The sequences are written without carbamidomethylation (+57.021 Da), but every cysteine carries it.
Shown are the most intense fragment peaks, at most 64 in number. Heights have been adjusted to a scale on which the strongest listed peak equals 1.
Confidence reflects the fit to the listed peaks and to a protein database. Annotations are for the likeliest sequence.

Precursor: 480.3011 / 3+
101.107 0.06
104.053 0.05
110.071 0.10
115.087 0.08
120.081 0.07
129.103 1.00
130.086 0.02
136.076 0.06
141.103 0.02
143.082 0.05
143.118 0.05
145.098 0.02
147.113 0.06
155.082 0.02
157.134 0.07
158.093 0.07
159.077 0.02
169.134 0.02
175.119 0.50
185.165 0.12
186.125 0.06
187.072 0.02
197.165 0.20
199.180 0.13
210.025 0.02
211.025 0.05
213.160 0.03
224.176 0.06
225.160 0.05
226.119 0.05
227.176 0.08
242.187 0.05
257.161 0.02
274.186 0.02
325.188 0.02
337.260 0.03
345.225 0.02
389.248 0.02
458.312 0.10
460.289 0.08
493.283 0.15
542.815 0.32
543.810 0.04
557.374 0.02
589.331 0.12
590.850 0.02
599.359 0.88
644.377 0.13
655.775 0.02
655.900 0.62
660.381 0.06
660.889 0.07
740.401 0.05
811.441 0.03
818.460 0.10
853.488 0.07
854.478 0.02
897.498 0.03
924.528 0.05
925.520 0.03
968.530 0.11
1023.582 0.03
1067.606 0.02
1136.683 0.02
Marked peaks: y1 = 175.119 | y2 = 274.186 | y3 = 345.225 | y4 = 458.312 | y6 = 644.377 | y9++ = 493.283 | y10++ = 542.815 | y11++ = 599.359 | y12++ = 655.900 | b2 = 242.187 | y1-NH3 = 158.093 | y2-NH3 = 257.161 | y8-NH3 = 897.498 | y9-NH3 = 968.530 | y10-NH3 = 1067.606 | y11-NH3++ = 590.850 | b2-H2O = 224.176 | b2-NH3 = 225.160 | b3-H2O = 337.260 | b3-H2O++ = 169.134 | a1 = 101.107 | internal GE-CO = 159.077 | internal LV-CO = 185.165 | internal GE = 187.072 | internal LL-CO = 199.180 | internal LV = 213.160 | internal LL = 227.176
Match: KLLVANRGEIAVR [99%]
Elemental formula: C63H115N21O17; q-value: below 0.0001; Protein: pyruvate carboxylase (BN1205_032410, V4YQK1); Position in protein: 212-224; Neutral mass: 1437.881 Da

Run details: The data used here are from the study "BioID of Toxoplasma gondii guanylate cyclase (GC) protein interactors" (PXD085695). The sample was prepared from Toxoplasma gondii RH. Proteolysis was carried out with trypsin. Spectrometer: Q Exactive.